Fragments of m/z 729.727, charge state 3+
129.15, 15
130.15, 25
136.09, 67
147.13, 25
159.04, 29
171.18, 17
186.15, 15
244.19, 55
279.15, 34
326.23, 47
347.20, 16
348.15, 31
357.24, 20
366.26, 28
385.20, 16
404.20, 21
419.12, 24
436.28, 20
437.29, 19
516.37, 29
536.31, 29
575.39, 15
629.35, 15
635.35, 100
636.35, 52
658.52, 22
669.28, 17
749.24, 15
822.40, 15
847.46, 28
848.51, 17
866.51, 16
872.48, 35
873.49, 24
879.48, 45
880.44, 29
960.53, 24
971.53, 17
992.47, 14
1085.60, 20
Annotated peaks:
129.15	y1-H2O
130.15	y1-NH3
147.13	y1
244.19	y2
357.24	y3
419.12	b4-H2O
516.37	b10++
536.31	b5
635.35	b6
636.35	b6 isotope
658.52	b13++
872.48	y8
873.49	y8 isotope
960.53	b9
971.53	y9
1085.60	y10
Rank 1: (fo)-HTGLVVPLDAANVDTDAIIPK
How sure: likely
Could also be: HT(fo)GLVVPLDAANVDTDAIIPK [long shot]
Too few site-determining ions to place the modification firmly.

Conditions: Enzymatic digestion was performed using trypsin. Acquisition details: instrument Orbitrap Fusion, fragmentation HCD. MS2 resolution: low (0.5 m/z tolerance).